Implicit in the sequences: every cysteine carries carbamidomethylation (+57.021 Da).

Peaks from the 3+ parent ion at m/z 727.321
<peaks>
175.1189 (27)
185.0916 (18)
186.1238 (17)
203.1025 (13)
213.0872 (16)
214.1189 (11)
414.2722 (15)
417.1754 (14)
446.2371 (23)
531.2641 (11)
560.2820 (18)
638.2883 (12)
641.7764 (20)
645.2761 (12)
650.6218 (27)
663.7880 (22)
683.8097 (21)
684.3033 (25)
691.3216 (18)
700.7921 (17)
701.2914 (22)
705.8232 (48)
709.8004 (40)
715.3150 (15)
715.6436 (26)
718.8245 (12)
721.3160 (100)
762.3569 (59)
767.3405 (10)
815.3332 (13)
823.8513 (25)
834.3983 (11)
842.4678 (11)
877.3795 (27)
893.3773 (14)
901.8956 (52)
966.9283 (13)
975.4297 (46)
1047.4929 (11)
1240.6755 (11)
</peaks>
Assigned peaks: no ion series assigned
Match: unidentified
Precursor neutral mass: 2178.941 Da

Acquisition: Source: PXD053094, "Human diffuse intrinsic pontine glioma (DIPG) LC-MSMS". Sample source (organism): Homo sapiens. The proteins underwent trypsin digestion. Which instrument and fragmentation? Q Exactive HF and HCD.